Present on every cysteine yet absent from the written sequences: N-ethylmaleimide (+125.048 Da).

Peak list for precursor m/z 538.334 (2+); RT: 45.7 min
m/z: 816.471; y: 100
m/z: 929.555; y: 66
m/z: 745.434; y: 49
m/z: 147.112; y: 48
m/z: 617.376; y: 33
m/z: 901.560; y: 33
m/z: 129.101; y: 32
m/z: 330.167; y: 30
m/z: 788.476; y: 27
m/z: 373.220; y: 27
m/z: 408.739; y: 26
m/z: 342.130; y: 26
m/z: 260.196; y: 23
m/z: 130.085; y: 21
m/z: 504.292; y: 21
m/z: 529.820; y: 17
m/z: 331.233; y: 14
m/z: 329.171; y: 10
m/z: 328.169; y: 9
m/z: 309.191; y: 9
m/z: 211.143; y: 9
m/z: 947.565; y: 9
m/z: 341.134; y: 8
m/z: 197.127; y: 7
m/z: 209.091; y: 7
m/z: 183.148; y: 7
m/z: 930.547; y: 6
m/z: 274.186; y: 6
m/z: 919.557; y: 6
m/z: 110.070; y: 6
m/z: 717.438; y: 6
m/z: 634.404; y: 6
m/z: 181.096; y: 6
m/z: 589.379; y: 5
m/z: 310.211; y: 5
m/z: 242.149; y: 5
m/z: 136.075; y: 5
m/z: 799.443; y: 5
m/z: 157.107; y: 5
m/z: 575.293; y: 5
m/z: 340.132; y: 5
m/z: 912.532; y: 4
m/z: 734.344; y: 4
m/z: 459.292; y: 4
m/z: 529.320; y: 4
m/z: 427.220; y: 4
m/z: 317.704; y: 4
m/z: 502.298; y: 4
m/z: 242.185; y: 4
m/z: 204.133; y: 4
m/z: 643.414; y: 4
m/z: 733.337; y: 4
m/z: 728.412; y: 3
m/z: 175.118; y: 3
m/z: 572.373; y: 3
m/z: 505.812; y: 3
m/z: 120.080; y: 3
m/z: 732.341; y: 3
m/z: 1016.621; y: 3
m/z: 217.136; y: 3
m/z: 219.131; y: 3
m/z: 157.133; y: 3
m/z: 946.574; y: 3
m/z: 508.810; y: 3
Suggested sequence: RYLALQALK
Assignment confidence: very high, 99%
Could also be: none found
Modified residues: none; Monoisotopic mass: 1074.6550 Da; Matched intensity: 73%; Neutral mass: 1074.653 Da
Identified fragments:
y1: 147.112
y2: 260.196
y3: 331.233
y4: 459.292
y5: 572.373
y6: 643.414
y8: 919.557
b4: 504.292
b5: 617.376
b5++: 309.191
b6: 745.434
b6++: 373.220
b7: 816.471
b7++: 408.739
b8: 929.555
y1-H2O: 129.101
y1-NH3: 130.085
y2-H2O: 242.185
b6-NH3: 728.412
b7-NH3: 799.443
b8-NH3: 912.532
a5: 589.379
a6: 717.438
a7: 788.476
a8: 901.560
prec-NH3++: 529.820
internal LQ: 242.149
imm Y: 136.075

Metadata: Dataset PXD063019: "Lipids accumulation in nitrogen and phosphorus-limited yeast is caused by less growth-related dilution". The study covers Yarrowia lipolytica and Rhodotorula toruloides. Sample conditions: strain: IFO0880; material: cells; method: label-free data-dependent acquisition, Orbitrap Fusion Lumos. The protease used was trypsin. Fragmentation: HCD.